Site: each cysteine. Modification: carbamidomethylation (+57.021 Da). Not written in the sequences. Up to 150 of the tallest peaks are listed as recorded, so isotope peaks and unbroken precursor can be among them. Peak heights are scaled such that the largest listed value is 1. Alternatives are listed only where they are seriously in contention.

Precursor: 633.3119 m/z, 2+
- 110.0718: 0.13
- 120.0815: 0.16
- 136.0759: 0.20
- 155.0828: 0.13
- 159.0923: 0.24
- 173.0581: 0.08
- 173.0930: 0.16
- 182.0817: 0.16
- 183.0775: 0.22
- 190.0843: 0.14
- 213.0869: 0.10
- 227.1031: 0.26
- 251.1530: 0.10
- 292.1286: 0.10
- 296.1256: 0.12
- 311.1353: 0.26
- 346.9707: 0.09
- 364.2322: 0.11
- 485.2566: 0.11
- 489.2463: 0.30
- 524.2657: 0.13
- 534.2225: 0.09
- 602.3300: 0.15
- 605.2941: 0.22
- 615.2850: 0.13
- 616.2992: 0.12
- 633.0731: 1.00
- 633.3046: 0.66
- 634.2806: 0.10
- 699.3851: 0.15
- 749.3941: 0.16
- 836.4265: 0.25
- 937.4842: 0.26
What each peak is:
* 182.0817 = y_1 +Y
* 489.2463 = y_4 +HLG
* 602.3300 = y_5 +L
* 749.3941 = y_6 +F
* 836.4265 = y_7 +S
* 937.4842 = y_8 +T
* 524.2657 = y_9-H2O^2
* 183.0775 = b_2-H2O
* 311.1353 = b_3-H2O
* 173.0930 = a_2
* 251.1530 = int LH
* 364.2322 = int LHL
* 110.0718 = imm H
* 120.0815 = imm F
* 136.0759 = imm Y
Top candidate: EAQTSFLHLGY (99%)
Elemental formula: C58H84N14O18
Mass error: +0.4 ppm
Bond coverage: 6 of 10
Protein: ATP-dependent RNA helicase DDX1 (DDX1, Q92499)
Protein's organism: Homo sapiens
Peptide ends: one end was not made by the enzyme
Residues whose order the peaks leave open: E1-Q3, H8-G10

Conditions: Derived from Homo sapiens. Sample conditions: strain: HEK293T; material: cell lysate immunoprecipitate; genotype: overexpression of tagged ZMYND8, ubiquitin and SPOP. Protease used: trypsin. The experiment used LTQ Orbitrap Elite as its mass spectrometer. Fragment m/z values are singly charged equivalents where a charge could be assigned, and as recorded otherwise.